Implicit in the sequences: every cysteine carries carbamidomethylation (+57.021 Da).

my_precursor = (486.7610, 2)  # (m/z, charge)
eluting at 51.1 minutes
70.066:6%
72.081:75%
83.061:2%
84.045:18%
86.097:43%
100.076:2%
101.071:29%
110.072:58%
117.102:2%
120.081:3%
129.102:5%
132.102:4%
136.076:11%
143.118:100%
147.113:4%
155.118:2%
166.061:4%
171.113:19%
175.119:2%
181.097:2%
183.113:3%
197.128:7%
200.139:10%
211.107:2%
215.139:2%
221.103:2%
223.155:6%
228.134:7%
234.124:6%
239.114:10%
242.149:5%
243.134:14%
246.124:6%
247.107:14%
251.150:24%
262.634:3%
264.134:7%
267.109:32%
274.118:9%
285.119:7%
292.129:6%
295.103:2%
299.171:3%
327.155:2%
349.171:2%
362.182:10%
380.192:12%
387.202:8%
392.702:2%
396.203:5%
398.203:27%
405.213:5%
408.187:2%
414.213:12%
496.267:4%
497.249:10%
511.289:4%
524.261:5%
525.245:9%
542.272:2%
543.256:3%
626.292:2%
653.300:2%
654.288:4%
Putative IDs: {"AVQYLHEI": "95%"}
Error: -0.2 ppm; Intensity explained: 76%; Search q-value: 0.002; Protein's organism: Saccharomyces cerevisiae; Precursor neutral mass: 971.507 Da; Peptide ends: one end was not made by the enzyme; Residues the ladder does not order: A1-V2, H6-E7
Explained peaks: a2 = 143.118, V immonium = 72.081, H immonium = 110.072, L/I immonium = 86.097, internal HE = 267.109, Q immonium = 101.071, y3 = 398.203, internal LH = 251.150, b2 = 171.113, E-H2O immonium = 84.045, y2-H2O = 243.134, y3-H2O = 380.192, internal YLH = 414.213, Y immonium = 136.076, internal VQ-CO = 200.139, internal HE-CO = 239.114, internal QY-CO = 264.134, internal VQ = 228.134, internal LH-CO = 223.155, internal QY = 292.129, internal QYL = 405.213, y4 = 511.289, y1 = 132.102, internal YLHE = 543.256, b3 = 299.171, y6-H2O++ = 392.702, internal QYLH = 542.272

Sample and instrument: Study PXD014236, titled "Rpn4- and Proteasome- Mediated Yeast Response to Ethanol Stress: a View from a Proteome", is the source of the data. organism=Saccharomyces cerevisiae. Experimental condition: medium: YPD. Digestion protease: trypsin. Instrument | Q Exactive HF.